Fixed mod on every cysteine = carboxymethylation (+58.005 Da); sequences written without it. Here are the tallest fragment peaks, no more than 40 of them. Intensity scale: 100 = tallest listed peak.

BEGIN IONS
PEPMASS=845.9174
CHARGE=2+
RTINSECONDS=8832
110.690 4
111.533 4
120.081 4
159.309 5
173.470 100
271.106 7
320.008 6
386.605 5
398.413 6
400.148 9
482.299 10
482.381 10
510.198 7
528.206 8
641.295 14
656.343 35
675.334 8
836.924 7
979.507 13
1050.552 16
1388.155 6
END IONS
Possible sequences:
#1 (fo)-NQEQLAAELAEFTAK	0.40
#2 something unlisted	0.60
Fragment assignments:
mz,ion
1050.552,y(10)
641.295,b(5)
979.507,y(9)
400.148,b(3)
528.206,b(4)
836.924,precursor-H2O++
271.106,b(2)
510.198,b(4)-H2O
120.081,imm. F

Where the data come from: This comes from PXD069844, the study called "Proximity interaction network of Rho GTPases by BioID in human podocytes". This one is from Homo sapiens. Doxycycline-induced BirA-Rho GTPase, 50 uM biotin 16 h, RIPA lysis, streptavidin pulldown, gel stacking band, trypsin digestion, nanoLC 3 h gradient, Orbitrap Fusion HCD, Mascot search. Recorded for this sample: material: immortalized podocytes, streptavidin pulldown; treatment: BioID bait Rac1; genotype: wild type. Proteins were cut into peptides with trypsin. Acquired on Orbitrap Fusion.